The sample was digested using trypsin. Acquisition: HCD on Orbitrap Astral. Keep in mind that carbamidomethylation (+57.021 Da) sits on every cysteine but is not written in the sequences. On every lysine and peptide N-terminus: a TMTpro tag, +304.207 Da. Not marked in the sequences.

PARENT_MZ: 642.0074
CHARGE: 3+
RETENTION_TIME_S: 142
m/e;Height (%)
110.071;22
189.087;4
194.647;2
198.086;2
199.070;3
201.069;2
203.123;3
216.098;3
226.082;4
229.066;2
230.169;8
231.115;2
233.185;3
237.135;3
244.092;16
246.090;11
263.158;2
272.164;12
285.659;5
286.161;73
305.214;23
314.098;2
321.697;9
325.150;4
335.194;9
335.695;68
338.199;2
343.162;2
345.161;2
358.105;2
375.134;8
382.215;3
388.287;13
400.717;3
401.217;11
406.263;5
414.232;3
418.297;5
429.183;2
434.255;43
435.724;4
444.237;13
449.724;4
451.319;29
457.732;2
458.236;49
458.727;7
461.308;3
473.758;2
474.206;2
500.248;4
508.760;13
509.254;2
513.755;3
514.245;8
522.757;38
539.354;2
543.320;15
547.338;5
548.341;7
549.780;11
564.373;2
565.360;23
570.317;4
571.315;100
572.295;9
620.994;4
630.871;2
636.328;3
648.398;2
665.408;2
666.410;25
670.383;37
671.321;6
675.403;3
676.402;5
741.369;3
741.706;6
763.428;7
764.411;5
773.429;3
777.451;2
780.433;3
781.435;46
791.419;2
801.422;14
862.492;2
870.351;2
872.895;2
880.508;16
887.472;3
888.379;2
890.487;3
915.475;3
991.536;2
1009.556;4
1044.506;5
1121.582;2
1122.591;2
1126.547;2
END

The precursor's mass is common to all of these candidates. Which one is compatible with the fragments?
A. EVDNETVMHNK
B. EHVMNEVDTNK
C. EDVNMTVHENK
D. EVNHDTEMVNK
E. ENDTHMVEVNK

B; EHVMNEVDTNK. Matches (b and y ions) = 3 for A, 16 for B, 3 for C, 3 for D and 3 for E.

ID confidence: 0.99
Identified fragments: 110.071 imm H, 198.086 internal TN-H2O, 203.123 internal VM-CO, 216.098 internal TN, 226.082 internal NE-H2O, 231.115 internal VM, 237.135 internal HV, 244.092 internal NE, 246.090 internal MN, 286.161 b(2)(2+), 305.214 tag ion, 325.150 internal NEV-H2O, 335.695 b(3)(2+), 343.162 internal NEV, 375.134 internal MNE, 382.215 y(4)-H2O(2+), 401.217 b(4)(2+), 406.263 a(1), 434.255 b(1), 449.724 b(5)-NH3(2+), 451.319 y(1), 458.236 b(5)(2+), 513.755 b(6)-H2O(2+), 514.245 b(6)-NH3(2+), 522.757 b(6)(2+), 543.320 a(2), 548.341 y(2)-NH3, 565.360 y(2), 571.315 b(2), 572.295 b(7)(2+), 636.328 precursor-NH3(3+), 648.398 y(3)-H2O, 666.410 y(3), 670.383 b(3), 671.321 b(9)-H2O(2+), 763.428 y(4)-H2O, 764.411 y(4)-NH3, 773.429 a(4), 781.435 y(4), 801.422 b(4), 862.492 y(5)-H2O, 880.508 y(5), 991.536 y(6)-H2O, 1044.506 b(6), 1126.547 b(7)-NH3